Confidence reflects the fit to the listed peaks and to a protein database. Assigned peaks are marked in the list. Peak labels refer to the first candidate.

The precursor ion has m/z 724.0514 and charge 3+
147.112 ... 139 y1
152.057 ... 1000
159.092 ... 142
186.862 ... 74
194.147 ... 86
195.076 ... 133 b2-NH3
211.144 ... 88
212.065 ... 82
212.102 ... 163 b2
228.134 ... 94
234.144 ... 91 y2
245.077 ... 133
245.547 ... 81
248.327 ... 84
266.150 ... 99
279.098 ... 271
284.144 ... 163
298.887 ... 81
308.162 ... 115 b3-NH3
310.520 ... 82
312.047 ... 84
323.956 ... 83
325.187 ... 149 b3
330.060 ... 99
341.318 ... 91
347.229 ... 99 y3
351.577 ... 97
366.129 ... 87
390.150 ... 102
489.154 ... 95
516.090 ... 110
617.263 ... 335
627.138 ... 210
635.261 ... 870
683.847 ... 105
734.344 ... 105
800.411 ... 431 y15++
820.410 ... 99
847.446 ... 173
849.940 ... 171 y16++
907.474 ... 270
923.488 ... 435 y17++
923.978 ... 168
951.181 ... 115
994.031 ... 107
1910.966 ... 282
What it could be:
#1 NPLFVDASHTADSELLLLSK, probability 90%
Chemical formula: C97H156N24O32 | Calculated monoisotopic mass: 2169.1317 Da | Mass error: +0.3 ppm | Explained intensity: 24% | From protein: Uncharacterized protein F23B12.7 (F23B12.7, Q19753) | Precursor neutral mass: 2169.132 Da | Order not shown by the fragments: N1-P2, D6-L17

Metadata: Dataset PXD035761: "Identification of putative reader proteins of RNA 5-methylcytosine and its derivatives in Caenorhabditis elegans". Organism: Caenorhabditis elegans. Sample details: material: whole worm lysate, RNA bait pulldown; time: gravid adult; medium: NGM plates with E. coli HB101. Digestion enzyme: trypsin. Instrument of acquisition: Q Exactive. Fragments with a clear isotope pattern were recalculated as singly charged ions.